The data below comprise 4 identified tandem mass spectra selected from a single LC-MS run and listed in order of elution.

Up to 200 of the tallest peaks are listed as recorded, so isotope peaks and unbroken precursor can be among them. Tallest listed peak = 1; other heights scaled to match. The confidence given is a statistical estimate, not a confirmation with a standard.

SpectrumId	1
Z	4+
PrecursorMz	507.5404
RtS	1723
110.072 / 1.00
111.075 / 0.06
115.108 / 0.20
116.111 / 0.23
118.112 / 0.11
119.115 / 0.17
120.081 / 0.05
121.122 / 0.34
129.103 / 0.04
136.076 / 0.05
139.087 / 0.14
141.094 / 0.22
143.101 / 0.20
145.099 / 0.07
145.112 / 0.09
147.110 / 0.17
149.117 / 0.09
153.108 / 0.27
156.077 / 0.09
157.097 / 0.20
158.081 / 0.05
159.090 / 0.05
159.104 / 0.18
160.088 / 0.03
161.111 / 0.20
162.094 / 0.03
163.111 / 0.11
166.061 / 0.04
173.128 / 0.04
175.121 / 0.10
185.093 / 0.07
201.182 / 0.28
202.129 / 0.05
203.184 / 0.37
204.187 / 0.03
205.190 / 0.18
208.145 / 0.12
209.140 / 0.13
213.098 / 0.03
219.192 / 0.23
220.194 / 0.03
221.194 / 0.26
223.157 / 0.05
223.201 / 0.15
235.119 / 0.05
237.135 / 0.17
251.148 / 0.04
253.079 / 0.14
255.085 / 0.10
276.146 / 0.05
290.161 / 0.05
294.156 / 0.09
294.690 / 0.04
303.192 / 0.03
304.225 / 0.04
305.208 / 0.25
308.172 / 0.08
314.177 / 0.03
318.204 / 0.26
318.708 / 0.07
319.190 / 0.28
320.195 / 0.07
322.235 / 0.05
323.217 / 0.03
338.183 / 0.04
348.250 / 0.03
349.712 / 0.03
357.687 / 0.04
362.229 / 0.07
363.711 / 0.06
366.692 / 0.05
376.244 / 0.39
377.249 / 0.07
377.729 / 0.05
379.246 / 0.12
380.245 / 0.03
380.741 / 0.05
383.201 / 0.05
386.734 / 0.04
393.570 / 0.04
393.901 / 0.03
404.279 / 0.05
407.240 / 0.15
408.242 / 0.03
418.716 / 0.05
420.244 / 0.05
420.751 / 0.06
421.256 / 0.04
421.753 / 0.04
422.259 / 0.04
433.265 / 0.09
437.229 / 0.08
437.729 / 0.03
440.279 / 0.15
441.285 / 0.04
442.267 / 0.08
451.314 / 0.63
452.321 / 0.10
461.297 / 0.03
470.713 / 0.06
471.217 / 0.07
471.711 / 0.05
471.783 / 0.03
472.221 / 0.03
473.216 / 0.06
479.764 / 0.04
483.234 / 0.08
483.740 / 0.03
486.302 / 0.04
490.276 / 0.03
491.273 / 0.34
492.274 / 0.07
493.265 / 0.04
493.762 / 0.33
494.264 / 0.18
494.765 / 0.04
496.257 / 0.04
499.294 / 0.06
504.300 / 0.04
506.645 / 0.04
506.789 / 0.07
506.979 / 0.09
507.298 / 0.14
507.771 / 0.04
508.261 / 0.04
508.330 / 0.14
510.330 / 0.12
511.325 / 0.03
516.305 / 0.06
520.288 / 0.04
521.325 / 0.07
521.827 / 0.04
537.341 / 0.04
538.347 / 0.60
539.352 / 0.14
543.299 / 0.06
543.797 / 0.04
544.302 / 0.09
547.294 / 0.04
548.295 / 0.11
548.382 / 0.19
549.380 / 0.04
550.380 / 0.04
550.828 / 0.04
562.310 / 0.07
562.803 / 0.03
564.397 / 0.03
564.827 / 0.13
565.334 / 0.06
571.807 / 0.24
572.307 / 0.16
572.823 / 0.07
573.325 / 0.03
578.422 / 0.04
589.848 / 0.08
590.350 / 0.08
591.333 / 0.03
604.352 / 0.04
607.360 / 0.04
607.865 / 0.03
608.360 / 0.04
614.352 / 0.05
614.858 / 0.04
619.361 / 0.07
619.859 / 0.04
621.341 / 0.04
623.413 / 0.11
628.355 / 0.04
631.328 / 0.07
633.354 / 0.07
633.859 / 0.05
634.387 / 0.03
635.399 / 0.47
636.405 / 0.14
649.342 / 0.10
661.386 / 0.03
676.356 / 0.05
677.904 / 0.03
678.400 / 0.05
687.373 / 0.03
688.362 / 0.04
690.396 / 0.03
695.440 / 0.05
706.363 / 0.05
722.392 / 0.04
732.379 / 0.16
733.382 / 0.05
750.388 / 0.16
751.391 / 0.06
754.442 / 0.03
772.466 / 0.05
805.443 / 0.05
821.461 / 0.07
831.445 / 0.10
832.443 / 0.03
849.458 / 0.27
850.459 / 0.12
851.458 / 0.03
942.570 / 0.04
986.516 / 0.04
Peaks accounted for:
ion	m/z
H immonium	110.072
H immonium+i	111.075
reporter ion	115.108
reporter ion	116.111
reporter ion	118.112
reporter ion	119.115
reporter ion	121.122
internal-HVG	294.156
internal-GIH	308.172
y3^2	318.204
y3^2+i	318.708
internal-TVH	338.183
a1	348.250
b1	376.244
b1+i	377.249
y4-H2O^2	377.729
y4^2	386.734
y8^3	393.570
y8^3+i	393.901
internal-HVGI	407.240
internal-HVGI+i	408.242
y1	451.314
y1+i	452.321
y6^2	471.783
b2	491.273
b2+i	492.274
b7^2	493.762
b7^2+i	494.264
b7^2+2i	494.765
y7^2	521.325
y7^2+i	521.827
y2	538.347
y2+i	539.352
b8^2	543.299
b8^2+i	543.797
b3	548.295
b9-H2O^2	562.803
b9^2	571.807
b9^2+i	572.307
y8^2	589.848
y8^2+i	590.350
b10^2	628.355
b4-H2O	631.328
y3	635.399
y3+i	636.405
b4	649.342
b11-NH3^2	688.362
a5	722.392
b5-H2O	732.379
b5-H2O+i	733.382
b5	750.388
b5+i	751.391
y4-H2O	754.442
y4	772.466
a6	821.461
b6-H2O	831.445
b6-H2O+i	832.443
b6	849.458
b6+i	850.459
b6+2i	851.458
y6	942.570
b7	986.516
Proposed sequence: [iTRAQ8plex]-AN[Deamidated]GTTVHVGIHPSK[iTRAQ8plex]
How sure: 99%
Modified residues: an iTRAQ 8-plex tag on the N-terminus, deamidation on N2 and an iTRAQ 8-plex tag on K14
Molecular formula: C75[13C]14H147N25[15N]2O26
Calculated monoisotopic mass: 2026.1421 Da

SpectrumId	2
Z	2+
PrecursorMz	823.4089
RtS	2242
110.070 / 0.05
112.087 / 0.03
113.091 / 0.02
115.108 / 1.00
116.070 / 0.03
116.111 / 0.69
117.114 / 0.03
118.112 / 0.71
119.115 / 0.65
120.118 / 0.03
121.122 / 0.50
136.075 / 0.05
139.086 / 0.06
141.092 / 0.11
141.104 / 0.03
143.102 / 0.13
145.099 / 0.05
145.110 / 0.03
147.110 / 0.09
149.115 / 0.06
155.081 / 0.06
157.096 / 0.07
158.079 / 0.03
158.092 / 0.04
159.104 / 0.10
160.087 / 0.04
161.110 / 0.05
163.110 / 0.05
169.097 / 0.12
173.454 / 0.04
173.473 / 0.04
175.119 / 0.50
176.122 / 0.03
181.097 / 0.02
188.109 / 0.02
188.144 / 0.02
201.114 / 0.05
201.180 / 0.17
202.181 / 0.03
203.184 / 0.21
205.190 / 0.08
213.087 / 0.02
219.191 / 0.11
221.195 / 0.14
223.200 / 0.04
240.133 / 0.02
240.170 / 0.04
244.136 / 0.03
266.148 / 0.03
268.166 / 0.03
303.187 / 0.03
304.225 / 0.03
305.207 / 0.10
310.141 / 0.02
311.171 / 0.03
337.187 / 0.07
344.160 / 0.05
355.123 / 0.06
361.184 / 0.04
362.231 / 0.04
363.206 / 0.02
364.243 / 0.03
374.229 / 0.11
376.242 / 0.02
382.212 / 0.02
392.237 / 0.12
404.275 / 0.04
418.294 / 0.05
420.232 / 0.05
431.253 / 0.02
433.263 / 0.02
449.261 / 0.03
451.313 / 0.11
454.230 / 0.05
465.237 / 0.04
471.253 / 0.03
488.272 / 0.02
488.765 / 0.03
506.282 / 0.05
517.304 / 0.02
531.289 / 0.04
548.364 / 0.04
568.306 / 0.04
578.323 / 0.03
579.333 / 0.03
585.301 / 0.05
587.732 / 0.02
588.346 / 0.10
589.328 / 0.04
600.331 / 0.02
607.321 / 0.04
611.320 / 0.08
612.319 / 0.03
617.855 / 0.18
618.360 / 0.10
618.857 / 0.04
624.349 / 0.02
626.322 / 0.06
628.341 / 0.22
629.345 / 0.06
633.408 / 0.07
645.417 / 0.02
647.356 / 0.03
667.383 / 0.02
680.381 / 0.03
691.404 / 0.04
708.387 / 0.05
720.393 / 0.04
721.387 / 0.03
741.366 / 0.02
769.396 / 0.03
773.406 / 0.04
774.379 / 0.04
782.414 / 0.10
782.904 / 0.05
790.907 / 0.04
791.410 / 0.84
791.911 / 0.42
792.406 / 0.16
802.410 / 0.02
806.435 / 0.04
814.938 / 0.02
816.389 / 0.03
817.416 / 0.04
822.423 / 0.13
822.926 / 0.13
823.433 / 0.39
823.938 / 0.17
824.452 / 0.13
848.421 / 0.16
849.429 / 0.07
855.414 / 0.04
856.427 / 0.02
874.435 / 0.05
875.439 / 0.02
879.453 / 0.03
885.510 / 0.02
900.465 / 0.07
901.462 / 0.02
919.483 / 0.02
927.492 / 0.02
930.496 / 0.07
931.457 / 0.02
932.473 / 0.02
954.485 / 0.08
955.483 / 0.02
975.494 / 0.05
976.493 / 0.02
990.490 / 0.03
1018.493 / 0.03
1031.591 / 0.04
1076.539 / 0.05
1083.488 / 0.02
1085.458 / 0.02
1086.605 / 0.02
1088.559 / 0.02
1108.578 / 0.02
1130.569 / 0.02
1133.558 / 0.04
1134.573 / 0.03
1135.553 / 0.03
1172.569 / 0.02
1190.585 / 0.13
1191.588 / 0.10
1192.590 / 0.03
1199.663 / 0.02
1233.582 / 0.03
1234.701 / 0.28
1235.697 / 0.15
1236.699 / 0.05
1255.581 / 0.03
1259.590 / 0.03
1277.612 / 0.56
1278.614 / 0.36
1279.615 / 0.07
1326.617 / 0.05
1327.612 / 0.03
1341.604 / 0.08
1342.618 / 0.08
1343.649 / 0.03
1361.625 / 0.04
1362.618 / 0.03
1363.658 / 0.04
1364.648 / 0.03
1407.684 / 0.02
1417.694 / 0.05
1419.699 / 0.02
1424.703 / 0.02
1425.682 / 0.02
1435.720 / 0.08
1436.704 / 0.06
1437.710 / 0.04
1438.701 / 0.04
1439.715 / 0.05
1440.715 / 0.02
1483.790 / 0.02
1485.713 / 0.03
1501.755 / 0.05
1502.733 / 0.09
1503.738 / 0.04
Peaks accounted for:
ion	m/z
R-NH3 immonium	112.087
reporter ion	115.108
reporter ion	116.111
reporter ion	117.114
reporter ion	118.112
reporter ion	119.115
reporter ion	120.118
reporter ion	121.122
Y immonium	136.075
y1-NH3	158.092
y1	175.119
y1+i	176.122
internal-PGI	268.166
y3-NH3	344.160
y3	361.184
a1	364.243
b1	392.237
b2-H2O	431.253
b2	449.261
internal-PGIAD	454.230
b3-H2O	488.272
b3	506.282
y5	531.289
b4-H2O	589.328
y6-NH3	611.320
y6-NH3+i	612.319
y6	628.341
y6+i	629.345
b5	708.387
y7-H2O	773.406
y7-NH3	774.379
y7	791.410
y7+i	792.406
b6	855.414
b7-CH4SO	954.485
b7-CH4SO+i	955.483
y9-CH4SO	975.494
y9-CH4SO+i	976.493
a7	990.490
b7	1018.493
y10-CH4SO	1076.539
y11-CH4SO	1133.558
b9	1172.569
y12-CH4SO	1190.585
y12-CH4SO+i	1191.588
y12-CH4SO+2i	1192.590
Proposed sequence: [iTRAQ8plex]-SGGTTM[Oxidation]YPGIADR
How sure: 99%
Modified residues: an iTRAQ 8-plex tag on the N-terminus and oxidation on M6
Molecular formula: C62[13C]7H112N19[15N]O24S
Calculated monoisotopic mass: 1644.8084 Da
Peptide ends: one end was not made by the enzyme

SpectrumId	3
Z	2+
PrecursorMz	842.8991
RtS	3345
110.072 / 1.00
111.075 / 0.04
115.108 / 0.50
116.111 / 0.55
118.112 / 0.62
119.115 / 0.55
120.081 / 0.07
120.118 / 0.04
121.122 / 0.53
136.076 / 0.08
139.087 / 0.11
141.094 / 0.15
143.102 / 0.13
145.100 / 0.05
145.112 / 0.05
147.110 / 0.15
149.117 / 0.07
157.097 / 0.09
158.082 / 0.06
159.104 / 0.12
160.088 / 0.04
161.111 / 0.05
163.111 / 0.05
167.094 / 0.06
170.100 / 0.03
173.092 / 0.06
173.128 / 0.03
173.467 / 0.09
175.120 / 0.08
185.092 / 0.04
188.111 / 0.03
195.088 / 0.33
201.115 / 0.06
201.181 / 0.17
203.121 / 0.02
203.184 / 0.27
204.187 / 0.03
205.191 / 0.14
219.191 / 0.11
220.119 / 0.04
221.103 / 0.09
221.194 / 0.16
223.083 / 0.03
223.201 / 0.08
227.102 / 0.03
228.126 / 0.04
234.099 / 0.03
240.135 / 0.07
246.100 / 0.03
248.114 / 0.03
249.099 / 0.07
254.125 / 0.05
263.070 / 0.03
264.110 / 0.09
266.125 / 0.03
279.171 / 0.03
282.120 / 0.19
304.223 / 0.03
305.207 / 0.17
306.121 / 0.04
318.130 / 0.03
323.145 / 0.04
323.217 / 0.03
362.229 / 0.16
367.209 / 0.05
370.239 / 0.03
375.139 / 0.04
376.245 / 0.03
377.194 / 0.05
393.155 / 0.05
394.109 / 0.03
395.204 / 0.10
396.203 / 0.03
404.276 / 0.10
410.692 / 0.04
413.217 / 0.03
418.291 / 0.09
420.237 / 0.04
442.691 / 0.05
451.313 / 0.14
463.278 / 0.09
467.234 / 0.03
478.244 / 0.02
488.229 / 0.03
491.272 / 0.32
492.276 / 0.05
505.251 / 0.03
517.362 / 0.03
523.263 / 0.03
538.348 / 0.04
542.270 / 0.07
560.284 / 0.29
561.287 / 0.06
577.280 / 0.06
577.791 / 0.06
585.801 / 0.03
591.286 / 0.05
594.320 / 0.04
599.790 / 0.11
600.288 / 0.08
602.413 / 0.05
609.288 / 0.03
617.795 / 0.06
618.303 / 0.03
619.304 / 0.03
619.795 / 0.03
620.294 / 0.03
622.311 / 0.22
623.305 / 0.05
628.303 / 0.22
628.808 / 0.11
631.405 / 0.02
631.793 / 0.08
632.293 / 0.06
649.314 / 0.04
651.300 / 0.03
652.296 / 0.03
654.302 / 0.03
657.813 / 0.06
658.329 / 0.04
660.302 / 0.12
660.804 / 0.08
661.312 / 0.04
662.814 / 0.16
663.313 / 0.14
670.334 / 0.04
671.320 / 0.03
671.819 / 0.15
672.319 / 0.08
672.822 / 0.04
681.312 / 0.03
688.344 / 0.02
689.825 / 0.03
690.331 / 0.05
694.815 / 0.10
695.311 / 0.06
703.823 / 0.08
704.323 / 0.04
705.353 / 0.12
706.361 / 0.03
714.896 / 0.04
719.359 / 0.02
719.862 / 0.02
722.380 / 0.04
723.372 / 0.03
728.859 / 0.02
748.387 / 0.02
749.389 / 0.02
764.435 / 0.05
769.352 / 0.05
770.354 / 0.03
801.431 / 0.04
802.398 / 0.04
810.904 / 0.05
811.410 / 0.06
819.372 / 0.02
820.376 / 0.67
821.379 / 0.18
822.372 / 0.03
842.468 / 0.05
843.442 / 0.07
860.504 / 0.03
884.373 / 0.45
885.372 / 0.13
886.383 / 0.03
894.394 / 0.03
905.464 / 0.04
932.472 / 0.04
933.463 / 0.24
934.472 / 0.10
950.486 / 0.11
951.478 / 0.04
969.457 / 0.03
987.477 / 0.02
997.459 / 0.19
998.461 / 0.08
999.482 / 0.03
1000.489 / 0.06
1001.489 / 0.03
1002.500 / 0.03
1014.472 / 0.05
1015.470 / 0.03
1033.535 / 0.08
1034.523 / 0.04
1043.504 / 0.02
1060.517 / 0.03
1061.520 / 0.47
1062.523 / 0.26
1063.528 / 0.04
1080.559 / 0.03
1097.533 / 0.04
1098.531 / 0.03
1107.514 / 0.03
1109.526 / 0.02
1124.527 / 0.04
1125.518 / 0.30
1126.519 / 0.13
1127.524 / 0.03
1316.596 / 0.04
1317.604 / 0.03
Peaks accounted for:
ion	m/z
H immonium	110.072
H immonium+i	111.075
reporter ion	115.108
reporter ion	116.111
reporter ion	118.112
reporter ion	119.115
reporter ion	120.118
reporter ion	121.122
internal-HGS-H2O	264.110
y2	279.171
internal-HGS	282.120
internal-QHG	323.145
b1	362.229
internal-MM[Oxidation]D	394.109
internal-HGSL	395.204
a2	463.278
b2	491.272
b2+i	492.276
y5-H2O	542.270
y5	560.284
y5+i	561.287
a3	594.320
b3	622.311
b8^2	631.793
b8^2+i	632.293
b9-H2O^2	651.300
b9^2	660.302
b9^2+i	660.804
b9^2+2i	661.312
y6-H2O	670.334
y6-NH3	671.320
y6	688.344
b10-H2O^2	694.815
b10-H2O^2+i	695.311
b10^2	703.823
b10^2+i	704.323
b4-CH4SO	705.353
b4-CH4SO+i	706.361
b4	769.352
b4+i	770.354
y7	801.431
precursor-CH4SO^2	810.904
precursor-CH4SO^2+i	811.410
b5-CH4SO	820.376
b5-CH4SO+i	821.379
b5	884.373
b5+i	885.372
b5+2i	886.383
b6-CH4SO	933.463
b6-CH4SO+i	934.472
b6	997.459
b6+i	998.461
y9-CH4SO	999.482
b7-CH4SO	1061.520
b7-CH4SO+i	1062.523
b7-CH4SO+2i	1063.528
b7-H2O	1107.514
b7	1125.518
b7+i	1126.519
b7+2i	1127.524
Proposed sequence: [iTRAQ8plex]-GEMM[Oxidation]DLQHGSLF
How sure: 95%
Modified residues: an iTRAQ 8-plex tag on the N-terminus and oxidation on M4
Molecular formula: C65[13C]7H113N18[15N]O23S2
Calculated monoisotopic mass: 1683.7903 Da
Peptide ends: one end was not made by the enzyme

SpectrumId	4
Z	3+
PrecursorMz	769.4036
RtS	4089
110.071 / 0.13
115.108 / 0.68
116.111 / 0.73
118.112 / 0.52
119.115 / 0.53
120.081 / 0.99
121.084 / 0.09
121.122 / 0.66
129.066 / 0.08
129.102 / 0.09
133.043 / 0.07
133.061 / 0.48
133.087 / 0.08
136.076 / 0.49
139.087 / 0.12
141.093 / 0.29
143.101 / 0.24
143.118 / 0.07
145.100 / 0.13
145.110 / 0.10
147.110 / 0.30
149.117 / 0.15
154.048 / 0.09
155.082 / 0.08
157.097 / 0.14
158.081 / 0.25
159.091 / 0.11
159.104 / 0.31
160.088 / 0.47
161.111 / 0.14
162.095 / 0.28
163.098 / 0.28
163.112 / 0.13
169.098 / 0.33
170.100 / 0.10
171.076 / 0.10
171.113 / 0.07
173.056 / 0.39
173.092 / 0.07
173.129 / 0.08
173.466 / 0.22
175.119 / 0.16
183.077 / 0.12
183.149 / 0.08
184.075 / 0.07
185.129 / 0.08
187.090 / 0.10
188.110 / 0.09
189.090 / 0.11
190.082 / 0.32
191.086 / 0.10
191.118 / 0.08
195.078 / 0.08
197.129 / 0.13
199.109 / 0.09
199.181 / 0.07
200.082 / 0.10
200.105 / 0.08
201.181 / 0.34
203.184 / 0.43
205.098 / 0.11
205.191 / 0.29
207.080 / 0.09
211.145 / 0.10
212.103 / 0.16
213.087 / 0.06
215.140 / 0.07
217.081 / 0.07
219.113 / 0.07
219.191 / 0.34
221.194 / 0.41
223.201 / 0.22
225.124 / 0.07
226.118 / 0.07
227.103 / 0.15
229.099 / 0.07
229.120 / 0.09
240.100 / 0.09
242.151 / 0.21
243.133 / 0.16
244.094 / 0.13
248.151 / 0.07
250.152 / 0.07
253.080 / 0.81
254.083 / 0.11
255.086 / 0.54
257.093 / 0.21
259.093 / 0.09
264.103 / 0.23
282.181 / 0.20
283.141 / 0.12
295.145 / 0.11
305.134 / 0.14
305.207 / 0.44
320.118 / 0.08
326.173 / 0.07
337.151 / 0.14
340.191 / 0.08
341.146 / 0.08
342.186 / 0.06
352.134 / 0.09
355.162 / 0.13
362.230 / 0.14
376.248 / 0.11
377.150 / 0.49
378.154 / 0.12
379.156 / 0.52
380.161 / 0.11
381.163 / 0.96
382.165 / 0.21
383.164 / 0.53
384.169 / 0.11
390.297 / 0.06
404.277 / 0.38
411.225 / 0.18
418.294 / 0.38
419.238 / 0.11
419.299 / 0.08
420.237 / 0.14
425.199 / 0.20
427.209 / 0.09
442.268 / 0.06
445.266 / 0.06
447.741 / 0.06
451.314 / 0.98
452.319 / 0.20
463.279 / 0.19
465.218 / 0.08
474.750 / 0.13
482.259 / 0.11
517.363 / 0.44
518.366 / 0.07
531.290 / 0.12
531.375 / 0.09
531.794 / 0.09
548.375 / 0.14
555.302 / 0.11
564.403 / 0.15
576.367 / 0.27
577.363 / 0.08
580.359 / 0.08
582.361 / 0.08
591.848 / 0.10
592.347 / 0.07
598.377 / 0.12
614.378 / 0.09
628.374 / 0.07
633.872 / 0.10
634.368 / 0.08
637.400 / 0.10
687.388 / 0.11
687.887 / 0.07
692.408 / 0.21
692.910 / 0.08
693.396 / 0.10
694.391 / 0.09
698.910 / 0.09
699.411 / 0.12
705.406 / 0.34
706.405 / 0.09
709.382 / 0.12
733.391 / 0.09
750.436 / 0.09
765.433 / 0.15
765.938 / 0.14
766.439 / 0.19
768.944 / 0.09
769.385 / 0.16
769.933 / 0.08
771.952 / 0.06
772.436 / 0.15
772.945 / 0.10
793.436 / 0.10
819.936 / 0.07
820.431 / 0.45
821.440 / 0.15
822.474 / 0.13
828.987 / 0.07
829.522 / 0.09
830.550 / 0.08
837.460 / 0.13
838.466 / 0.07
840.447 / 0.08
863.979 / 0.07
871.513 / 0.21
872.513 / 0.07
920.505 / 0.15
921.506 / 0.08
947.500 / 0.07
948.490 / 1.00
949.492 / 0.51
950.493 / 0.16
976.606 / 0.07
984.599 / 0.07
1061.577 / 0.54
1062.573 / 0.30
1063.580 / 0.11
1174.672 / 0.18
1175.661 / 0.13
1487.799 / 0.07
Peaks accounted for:
ion	m/z
reporter ion	115.108
reporter ion	116.111
reporter ion	118.112
reporter ion	119.115
reporter ion	121.122
y1	133.061
y2-NH3	173.056
y2	190.082
y2+i	191.086
y3-NH3	320.118
y3	337.151
b1	362.230
b2-H2O	445.266
b2	463.279
a3	548.375
b3	576.367
b4-H2O	687.388
b4	705.406
b4+i	706.405
b5	820.431
b5+i	821.440
a6	920.505
a6+i	921.506
b6	948.490
b6+i	949.492
b6+2i	950.493
b7	1061.577
b7+i	1062.573
b7+2i	1063.580
b8	1174.672
Proposed sequence: [iTRAQ8plex]-GTLEDQIISANPLLEAFGN
How sure: 99%
Modified residues: an iTRAQ 8-plex tag on the N-terminus
Molecular formula: C95[13C]7H164N25[15N]O34
Calculated monoisotopic mass: 2305.2108 Da
Peptide ends: one end was not made by the enzyme

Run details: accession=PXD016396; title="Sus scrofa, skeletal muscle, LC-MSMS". The sample analysed here came from Sus scrofa domesticus. Sample details: run type: fraction series; strain: Duroc x Landrace x Large White crossbred; material: longissimus dorsi skeletal muscle; multiplexed diets: control (1.31% lysine), lysine deficiency (0.83% lysine), lysine rescue, pooled reference; fraction: 14. Proteins were subjected to digestion with trypsin. Fragmentation was carried out by HCD, with Orbitrap Fusion as the instrument.